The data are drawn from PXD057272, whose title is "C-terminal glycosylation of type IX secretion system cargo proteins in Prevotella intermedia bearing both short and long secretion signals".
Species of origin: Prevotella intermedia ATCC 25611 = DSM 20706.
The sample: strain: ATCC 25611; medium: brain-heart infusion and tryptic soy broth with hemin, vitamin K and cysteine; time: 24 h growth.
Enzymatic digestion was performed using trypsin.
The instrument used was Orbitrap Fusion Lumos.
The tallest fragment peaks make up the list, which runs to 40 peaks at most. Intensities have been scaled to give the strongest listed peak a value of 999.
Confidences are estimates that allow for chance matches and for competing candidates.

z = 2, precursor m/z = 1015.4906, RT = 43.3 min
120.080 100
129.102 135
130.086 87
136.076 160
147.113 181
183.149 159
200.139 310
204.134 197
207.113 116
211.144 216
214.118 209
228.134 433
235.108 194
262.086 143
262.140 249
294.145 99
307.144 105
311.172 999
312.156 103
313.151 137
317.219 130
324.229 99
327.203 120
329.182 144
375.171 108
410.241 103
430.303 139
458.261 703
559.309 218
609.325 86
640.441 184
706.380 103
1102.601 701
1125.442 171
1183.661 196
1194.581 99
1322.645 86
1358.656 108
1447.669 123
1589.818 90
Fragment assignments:
y1	147.113
y2	262.140
y4	458.261
y5	559.309
y6	706.380
y10	1194.581
y11	1322.645
b2	235.108
y1-H2O	129.102
y1-NH3	130.086
a2	207.113
internal-NLT-H2O	311.172
internal-PVD	312.156
internal-NLT	329.182
internal-NM[Oxidation]L	375.171
imm(F)	120.080
imm(Y)	136.076
Suggested sequence: YAVNM[Oxidation]LQC[Carbamidomethyl]NLTFTPVDK (99%)
Monoisotopic mass: 2028.9649 Da | Mass error: +0.9 ppm | Cleavages seen: 8 of 16 | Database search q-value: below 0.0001
Further peaks fit a co-eluting peptide: VNLM[Oxidation]DAANPETDTPIIIGK, 2+, precursor 1014.52. Ions: y2 204.134, b2 214.118, y3 317.219, b3 327.203, y4 430.303, y6 640.441, y11 1183.661